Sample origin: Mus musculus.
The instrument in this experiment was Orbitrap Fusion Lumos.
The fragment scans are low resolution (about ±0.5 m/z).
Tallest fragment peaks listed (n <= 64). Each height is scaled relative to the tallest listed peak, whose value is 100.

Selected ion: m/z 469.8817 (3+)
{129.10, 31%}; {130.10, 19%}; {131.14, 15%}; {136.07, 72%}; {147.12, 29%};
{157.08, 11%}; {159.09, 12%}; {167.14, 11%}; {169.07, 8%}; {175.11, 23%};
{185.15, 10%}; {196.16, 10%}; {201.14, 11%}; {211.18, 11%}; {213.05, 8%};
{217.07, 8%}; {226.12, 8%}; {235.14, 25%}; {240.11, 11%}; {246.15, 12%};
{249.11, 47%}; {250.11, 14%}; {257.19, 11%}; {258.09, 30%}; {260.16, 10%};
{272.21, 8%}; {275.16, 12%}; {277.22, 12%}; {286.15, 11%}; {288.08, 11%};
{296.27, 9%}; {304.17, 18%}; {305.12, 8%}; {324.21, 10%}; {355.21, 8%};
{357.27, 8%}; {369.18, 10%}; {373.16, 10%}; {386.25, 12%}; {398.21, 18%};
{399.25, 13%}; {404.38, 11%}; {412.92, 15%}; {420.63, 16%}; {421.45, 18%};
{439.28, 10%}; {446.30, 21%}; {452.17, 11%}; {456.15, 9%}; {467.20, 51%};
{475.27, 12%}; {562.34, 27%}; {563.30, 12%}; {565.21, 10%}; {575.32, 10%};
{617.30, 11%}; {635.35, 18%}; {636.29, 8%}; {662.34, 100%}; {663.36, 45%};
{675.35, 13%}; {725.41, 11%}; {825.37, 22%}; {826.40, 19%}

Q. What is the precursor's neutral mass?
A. 1406.623 Da. Working: subtract the proton mass 1.00728 from the m/z, then multiply by 3.

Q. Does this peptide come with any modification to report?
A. Yes. Modification list: phosphorylation on S3.

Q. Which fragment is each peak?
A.
129.10 y1-H2O
136.07 Y immonium
147.12 y1
235.14 b2
257.19 y2-H2O
275.16 y2
304.17 b3-H3PO4
386.25 y3-H2O
404.38 y3
467.20 b8++ or b4-H3PO4
475.27 y4
562.34 y5
563.30 y5 iso1
565.21 b4
635.35 b6-H3PO4
636.29 b6-H3PO4 iso1
662.34 b5
663.36 b5 iso1
675.35 y6

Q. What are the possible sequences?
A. PHS(+79.97)YPALSAEQK
Confidence: probable, 90%
Runners-up: PHSY(+79.97)PALSAEQK (outside chance, 5%)